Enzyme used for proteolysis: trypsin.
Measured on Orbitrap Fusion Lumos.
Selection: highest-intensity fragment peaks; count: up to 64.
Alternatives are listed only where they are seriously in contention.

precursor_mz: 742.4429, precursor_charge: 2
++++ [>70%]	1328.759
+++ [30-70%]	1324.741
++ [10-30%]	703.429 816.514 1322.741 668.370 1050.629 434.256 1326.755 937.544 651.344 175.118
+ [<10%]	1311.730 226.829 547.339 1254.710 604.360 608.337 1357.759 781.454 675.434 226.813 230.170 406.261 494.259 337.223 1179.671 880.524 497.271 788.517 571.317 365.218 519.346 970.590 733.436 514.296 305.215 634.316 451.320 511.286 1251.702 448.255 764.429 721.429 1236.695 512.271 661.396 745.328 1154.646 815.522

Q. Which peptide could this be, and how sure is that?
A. (tmtpro)-EIGVIPGPLER
Confidence: confident

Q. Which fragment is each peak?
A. 703.429 (b4+); 816.514 (b5+); 668.370 (y6+); 1050.629 (y10+); 434.256 (b1+); 937.544 (y9+); 651.344 (y6-NH3+); 175.118 (y1+); 547.339 (b2+); 604.360 (b3+); 781.454 (y7+); 675.434 (a4+); 406.261 (a1+); 494.259 (int PGPLE); 880.524 (y8+); 497.271 (y4-NH3+); 788.517 (a5+); 571.317 (y5+); 365.218 (int IPGP); 519.346 (a2+); 970.590 (b7+); 733.436 (precursor-H2O++); 514.296 (y4+); 305.215 (intact tag); 764.429 (y7-NH3+)

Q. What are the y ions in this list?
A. y1, y4, y5, y6, y7, y8, y9 and y10.

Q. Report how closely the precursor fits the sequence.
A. That is an error of -1.2 ppm, since the calculated m/z is 742.4438.

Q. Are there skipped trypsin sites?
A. The peptide contains none.

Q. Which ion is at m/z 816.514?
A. That peak, m/z 816.514, is b5+: the first 5 residues (EIGVI), charge 1+.